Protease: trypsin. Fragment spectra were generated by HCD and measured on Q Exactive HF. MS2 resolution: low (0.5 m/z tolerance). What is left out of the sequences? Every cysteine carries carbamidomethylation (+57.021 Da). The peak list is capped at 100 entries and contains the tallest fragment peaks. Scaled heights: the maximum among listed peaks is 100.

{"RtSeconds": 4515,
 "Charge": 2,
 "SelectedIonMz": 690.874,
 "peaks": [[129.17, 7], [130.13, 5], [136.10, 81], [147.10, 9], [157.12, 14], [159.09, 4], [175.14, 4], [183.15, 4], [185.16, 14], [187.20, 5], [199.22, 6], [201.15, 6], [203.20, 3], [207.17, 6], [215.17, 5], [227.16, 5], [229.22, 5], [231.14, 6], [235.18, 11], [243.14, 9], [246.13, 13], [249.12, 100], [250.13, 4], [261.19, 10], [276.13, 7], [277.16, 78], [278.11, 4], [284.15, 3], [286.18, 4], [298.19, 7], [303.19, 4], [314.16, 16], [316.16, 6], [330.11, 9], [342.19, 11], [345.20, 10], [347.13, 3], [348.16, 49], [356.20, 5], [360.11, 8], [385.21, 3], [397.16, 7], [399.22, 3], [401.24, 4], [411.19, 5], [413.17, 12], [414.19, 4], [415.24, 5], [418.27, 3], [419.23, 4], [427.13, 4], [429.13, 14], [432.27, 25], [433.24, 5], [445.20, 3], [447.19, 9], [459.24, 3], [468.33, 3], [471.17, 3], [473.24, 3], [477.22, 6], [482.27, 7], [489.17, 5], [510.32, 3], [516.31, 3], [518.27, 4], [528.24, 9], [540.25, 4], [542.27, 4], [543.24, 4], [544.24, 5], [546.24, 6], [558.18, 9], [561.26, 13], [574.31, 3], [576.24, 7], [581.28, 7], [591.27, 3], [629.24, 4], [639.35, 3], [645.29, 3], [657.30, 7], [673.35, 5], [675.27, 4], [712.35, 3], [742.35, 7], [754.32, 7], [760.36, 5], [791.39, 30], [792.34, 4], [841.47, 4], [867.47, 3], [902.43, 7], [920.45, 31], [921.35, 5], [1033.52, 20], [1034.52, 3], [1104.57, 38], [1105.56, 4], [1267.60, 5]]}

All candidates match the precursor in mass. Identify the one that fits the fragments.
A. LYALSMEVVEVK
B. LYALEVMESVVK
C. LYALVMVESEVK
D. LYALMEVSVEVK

Select B (LYALEVMESVVK).

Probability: 0.99
Peak identities: 249.12 = a2 | 136.10 = imm Y | 277.16 = b2 | 348.16 = b3 | 1104.57 = y10 | 920.45 = y8 | 791.39 = y7 | 432.27 = y4 | 1033.52 = y9 | 561.26 = y5 | 246.13 = y2 | 345.20 = y3 | 330.11 = b3-H2O | 147.10 = y1 | 129.17 = y1-H2O | 902.43 = y8-H2O | 229.22 = y2-NH3 | 415.24 = y4-NH3 | 1267.60 = y11 | 921.35 = y8 13C | 1105.56 = y10 13C | 543.24 = y5-H2O | 792.34 = y7 13C | 675.27 = y6-NH3 | 1034.52 = y9 13C